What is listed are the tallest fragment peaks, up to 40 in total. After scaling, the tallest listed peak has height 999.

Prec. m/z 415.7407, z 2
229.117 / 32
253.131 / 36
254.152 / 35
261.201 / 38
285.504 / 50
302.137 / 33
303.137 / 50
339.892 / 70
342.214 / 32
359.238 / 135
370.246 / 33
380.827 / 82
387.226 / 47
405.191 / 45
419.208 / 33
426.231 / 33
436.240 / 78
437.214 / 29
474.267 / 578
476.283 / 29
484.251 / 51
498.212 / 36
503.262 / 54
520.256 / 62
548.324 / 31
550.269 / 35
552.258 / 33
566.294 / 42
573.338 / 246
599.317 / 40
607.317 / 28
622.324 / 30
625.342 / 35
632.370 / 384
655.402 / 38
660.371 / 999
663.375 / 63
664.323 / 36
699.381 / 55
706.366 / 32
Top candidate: GISVDIAR
Match confidence: confident
Mods: none | Elemental formula: C35H63N11O12 | Precursor mass error: +1.3 ppm | Cleavages seen: 5 of 7 | From protein: RfbE, O-antigen export system ATP-binding protein RfbE (rfbE, Q57EK6) | Residues whose order the peaks leave open: I6-R8
Peak identities:
359.238,y3 +IAR
474.267,y4 +D
573.338,y5 +V
660.371,y6 +S
387.226,y7 2+ +I
342.214,y3-NH3
229.117,int. DI
302.137,int. SVD

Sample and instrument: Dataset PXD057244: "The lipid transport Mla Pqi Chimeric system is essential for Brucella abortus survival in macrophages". Sample organism: Brucella abortus. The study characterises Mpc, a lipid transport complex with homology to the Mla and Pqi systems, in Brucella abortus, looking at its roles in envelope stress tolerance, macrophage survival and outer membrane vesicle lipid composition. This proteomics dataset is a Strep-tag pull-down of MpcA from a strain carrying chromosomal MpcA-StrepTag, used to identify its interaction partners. Conditions of this sample: material: cell lysate; extract: Strep-tag affinity pull-down of MpcA (MagStrep XT beads). The protein sample was treated with trypsin for digestion. The instrument used was timsTOF Pro.